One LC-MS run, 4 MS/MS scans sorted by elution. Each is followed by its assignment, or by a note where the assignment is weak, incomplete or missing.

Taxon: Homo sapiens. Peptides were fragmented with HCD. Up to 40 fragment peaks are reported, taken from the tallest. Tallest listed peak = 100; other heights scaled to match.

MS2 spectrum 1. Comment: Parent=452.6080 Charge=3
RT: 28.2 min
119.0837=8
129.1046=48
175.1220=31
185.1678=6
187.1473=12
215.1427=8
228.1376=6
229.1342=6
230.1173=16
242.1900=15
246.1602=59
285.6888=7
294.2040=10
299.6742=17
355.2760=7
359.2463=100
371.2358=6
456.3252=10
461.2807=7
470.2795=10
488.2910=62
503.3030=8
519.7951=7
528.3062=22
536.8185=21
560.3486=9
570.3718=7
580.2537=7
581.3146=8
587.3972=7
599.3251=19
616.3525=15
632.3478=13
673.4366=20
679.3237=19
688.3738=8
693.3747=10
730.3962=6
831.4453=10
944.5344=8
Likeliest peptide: (+42.01)-KLKLTNQELAR - probable, 85%; KLK(+42.01)LTNQELAR - outside chance, 10%
Same sequence; the site is what is uncertain.
Precursor mass error: +6.6 ppm
Ions assigned, assuming the first: 175.1220 is y1; 246.1602 is y2; 359.2463 is y3; 488.2910 is y4; 616.3525 is y5; 730.3962 is y6; 831.4453 is y7; 944.5344 is y8; 536.8185 is y9^2+; 229.1342 is y2-NH3; 470.2795 is y4-H2O; 599.3251 is y5-NH3; 299.6742 is y5-H2O^2+; 528.3062 is y9-NH3^2+; 187.1473 is internal LT-CO; 215.1427 is internal LT; 242.1900 is internal LK; 355.2760 is internal LKL; 456.3252 is internal LKLT

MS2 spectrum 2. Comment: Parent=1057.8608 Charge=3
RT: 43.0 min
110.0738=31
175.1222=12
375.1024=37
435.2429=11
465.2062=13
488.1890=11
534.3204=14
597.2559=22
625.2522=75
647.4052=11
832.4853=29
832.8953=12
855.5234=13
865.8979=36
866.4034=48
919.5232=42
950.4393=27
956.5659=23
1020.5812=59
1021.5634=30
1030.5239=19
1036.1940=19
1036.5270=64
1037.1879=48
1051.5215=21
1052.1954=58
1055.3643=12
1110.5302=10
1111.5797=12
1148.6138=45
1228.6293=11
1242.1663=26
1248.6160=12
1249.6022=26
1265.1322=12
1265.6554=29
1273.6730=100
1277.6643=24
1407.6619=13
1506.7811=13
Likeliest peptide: SGAC(+57.02)LHPLDSLEQKETQEQTSGQLVM(+15.99)LR - uncertain, 60%; something unlisted - uncertain, 40%
Ions assigned: 175.1222 is y1; 435.2429 is y3; 534.3204 is y4; 647.4052 is y5; 832.4853 is y7; 919.5232 is y8; 1020.5812 is y9; 1148.6138 is y10; 1277.6643 is y11; 1506.7811 is y13; 1273.6730 is y22^2+; 956.5659 is y9-CH4SO; 1265.1322 is y22-NH3^2+; 1036.5270 is precursor-CH4SO^3+; 1052.1954 is precursor-NH3^3+; 110.0738 is immonium H

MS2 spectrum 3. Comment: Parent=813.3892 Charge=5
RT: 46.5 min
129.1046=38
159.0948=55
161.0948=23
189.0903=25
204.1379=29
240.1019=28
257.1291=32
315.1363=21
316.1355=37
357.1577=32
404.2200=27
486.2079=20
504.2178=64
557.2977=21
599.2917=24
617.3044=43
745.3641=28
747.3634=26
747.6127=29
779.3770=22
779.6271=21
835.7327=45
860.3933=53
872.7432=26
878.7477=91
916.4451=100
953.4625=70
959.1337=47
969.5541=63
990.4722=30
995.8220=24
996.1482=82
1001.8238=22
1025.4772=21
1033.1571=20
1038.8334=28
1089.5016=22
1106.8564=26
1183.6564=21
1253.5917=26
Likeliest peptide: TSWELQDAQQQLESLQQEAC(+57.02)KLHQEKEMEVYRV with an M+1 precursor - uncertain, 55%; TSWELQDAQQQLESLQQEAC(+57.02)KLHQ(+0.98)EKEMEVYRV - outside chance, 5%; TSWELQDAQQQLESLQ(+0.98)QEAC(+57.02)KLHQEKEMEVYRV - outside chance, 5%; TSWELQDAQQQLESLQQ(+0.98)EAC(+57.02)KLHQEKEMEVYRV - outside chance, 5%; something unlisted - outside chance, 30%
Ions assigned, assuming the first: 835.7327 is y20^3+; 878.7477 is y21^3+; 916.4451 is y22^3+; 959.1337 is y23^3+; 1001.8238 is y24^3+; 189.0903 is b2; 504.2178 is b4; 617.3044 is b5; 745.3641 is b6; 860.3933 is b7; 1089.5016 is b27^3+; 779.3770 is y6-NH3; 357.1577 is b3-H2O; 486.2079 is b4-H2O; 599.2917 is b5-H2O; 161.0948 is a2

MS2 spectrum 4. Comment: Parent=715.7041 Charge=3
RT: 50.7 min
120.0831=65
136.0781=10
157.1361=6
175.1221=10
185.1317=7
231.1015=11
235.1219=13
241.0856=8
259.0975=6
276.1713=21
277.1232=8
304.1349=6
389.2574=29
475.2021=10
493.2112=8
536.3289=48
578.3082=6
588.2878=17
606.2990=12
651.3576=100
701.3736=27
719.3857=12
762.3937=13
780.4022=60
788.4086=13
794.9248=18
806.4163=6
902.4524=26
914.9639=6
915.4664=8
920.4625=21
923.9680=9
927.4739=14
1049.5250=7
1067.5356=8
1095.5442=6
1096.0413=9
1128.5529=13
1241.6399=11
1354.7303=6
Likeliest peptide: (+42.01)-KKEEPHLLSNFEDFLTR - secure, 99%
Precursor mass error: +0.1 ppm
Ions assigned: 175.1221 is y1; 276.1713 is y2; 389.2574 is y3; 536.3289 is y4; 651.3576 is y5; 780.4022 is y6; 927.4739 is y7; 1128.5529 is y9; 1241.6399 is y10; 1354.7303 is y11; 794.9248 is y13^2+; 923.9680 is y15^2+; 762.3937 is y6-H2O; 914.9639 is y15-H2O^2+; 231.1015 is internal EE-CO; 235.1219 is internal PH; 241.0856 is internal EE-H2O; 259.0975 is internal EE; 277.1232 is internal FE; 493.2112 is internal EEPH; 120.0831 is immonium F; 915.4664 is y15-H2O^2+ M+1